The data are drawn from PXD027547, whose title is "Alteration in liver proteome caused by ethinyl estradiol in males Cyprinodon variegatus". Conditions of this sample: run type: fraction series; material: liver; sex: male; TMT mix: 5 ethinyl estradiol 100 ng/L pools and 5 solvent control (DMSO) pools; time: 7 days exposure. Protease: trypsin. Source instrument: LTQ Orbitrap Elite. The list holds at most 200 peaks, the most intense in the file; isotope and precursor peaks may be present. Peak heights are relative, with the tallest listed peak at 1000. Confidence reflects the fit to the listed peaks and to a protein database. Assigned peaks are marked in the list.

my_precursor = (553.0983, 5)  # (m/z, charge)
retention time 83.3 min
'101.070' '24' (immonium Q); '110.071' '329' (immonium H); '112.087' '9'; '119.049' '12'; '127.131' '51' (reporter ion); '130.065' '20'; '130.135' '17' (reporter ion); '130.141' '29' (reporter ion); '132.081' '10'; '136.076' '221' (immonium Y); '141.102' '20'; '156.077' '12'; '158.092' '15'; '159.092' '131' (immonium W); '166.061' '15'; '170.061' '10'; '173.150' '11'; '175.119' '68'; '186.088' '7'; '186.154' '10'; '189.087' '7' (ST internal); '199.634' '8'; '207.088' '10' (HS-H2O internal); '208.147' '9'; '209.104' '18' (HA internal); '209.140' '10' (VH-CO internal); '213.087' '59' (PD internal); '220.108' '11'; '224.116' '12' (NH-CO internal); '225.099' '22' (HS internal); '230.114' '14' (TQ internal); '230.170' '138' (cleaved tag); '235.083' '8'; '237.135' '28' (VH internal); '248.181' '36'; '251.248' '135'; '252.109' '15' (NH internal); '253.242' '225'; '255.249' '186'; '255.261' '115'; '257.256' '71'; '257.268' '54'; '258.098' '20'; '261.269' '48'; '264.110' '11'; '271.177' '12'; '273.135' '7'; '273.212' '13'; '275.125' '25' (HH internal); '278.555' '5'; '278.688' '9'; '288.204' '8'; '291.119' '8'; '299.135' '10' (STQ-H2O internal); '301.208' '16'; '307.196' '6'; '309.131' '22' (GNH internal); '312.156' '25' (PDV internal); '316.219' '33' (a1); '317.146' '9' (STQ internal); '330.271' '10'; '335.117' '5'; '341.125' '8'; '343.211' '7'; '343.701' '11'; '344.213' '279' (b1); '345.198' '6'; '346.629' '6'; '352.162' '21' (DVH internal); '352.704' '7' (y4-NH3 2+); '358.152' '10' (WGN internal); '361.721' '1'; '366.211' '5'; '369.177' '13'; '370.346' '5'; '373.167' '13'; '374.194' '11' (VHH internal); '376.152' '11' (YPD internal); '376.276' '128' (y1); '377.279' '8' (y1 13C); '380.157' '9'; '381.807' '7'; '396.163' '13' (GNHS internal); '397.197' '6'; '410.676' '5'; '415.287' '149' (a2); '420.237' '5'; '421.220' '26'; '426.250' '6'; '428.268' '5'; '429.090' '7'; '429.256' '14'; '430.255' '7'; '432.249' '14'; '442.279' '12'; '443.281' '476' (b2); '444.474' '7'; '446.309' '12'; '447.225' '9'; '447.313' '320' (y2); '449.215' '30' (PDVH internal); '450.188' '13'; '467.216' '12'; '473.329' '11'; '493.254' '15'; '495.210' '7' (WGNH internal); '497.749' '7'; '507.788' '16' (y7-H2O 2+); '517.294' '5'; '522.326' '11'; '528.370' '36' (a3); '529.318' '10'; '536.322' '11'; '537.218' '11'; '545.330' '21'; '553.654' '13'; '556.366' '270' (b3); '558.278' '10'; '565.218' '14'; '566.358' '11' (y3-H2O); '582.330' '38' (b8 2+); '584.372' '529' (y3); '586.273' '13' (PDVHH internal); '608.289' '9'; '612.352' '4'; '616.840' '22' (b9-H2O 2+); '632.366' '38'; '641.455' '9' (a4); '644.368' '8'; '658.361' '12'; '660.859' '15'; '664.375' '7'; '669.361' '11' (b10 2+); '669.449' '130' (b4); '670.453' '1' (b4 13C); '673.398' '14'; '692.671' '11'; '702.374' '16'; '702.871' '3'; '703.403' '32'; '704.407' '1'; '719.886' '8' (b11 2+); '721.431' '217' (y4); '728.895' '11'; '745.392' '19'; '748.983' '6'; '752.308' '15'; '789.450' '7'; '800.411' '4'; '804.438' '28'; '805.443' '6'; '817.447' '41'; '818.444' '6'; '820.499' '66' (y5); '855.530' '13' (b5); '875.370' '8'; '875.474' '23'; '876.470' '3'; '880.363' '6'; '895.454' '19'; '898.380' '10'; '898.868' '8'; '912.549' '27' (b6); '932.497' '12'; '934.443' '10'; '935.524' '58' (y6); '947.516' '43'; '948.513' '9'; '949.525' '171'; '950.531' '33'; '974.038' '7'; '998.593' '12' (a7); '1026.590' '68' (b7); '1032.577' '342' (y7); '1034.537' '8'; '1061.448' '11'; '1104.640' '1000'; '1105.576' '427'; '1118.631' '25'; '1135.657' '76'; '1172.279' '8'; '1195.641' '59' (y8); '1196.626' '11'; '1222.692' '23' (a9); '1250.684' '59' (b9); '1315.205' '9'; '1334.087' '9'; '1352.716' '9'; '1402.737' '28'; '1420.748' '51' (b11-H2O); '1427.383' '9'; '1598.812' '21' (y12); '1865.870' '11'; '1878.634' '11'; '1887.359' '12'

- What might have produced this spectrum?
  [+229.1629]-NVIIWGNHSSTQYPDVHHAK[+229.1629], high

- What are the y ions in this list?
  y1, y2, y3, y4, y5, y6, y7, y8 and y12.

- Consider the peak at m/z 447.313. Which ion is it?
  Peak m/z 447.313 -> y2: the last 2 residues (AK), charge 1+.